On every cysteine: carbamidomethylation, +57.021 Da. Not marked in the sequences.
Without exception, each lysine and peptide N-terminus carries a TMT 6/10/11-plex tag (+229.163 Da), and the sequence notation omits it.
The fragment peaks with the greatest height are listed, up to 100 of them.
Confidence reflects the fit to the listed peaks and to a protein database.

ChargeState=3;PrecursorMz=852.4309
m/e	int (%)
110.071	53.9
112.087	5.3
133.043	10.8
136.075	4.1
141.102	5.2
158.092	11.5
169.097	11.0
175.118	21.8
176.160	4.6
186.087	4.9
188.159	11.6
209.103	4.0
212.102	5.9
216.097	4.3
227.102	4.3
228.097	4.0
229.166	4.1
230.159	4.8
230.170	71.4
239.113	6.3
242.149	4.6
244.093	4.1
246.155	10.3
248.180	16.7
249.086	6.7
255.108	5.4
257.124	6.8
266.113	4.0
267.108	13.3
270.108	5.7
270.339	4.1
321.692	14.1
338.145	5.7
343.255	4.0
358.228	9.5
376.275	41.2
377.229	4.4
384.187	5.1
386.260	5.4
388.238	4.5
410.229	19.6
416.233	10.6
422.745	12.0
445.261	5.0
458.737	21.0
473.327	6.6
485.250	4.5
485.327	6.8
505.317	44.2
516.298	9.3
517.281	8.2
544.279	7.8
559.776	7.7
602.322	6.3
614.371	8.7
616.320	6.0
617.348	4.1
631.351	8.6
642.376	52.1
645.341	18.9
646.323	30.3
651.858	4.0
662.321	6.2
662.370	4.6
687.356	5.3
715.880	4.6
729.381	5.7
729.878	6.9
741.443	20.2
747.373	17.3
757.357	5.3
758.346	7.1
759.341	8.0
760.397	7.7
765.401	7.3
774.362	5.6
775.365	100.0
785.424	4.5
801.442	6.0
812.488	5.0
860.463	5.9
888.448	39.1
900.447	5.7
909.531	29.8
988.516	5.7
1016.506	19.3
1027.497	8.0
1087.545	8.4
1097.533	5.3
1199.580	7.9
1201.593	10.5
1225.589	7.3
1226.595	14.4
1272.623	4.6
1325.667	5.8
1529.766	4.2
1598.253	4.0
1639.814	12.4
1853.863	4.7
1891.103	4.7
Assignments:
y1 175.118
y5 631.351
y6 760.397
y9 1097.533
y11 1225.589
b1 358.228
b2 445.261
b3 516.298
b4 645.341
b5 801.442
b6²⁺ 458.737
b12²⁺ 729.381
y1-NH3 158.092
a4 617.348
imm. H 110.071
imm. R-NH3 112.087
whole tag 230.170
b12²⁺ 13C 729.878
y11 13C 1226.595
Peptide call: QSAERN[+0.9840]SNLVGAAHEELQQSR with an M+1 precursor [weak, 45%]; QSAERN[+0.9840]SN[+0.9840]LVGAAHEELQQSR [weak, 45%]; another sequence or form [very weak, 10%]
The extra dalton could be deamidation or an isotope peak.
Protein: Prelamin-A/C (LMNA, P02545)
Protein's organism: Homo sapiens

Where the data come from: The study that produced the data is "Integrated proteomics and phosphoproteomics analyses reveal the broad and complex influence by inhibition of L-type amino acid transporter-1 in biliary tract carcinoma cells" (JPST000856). The specimen is from Homo sapiens. Sample details: strain: KKU-100; material: biliary tract cancer cells; extract: whole proteome. The protein sample was treated with trypsin for digestion. For these measurements the instrument was Q Exactive.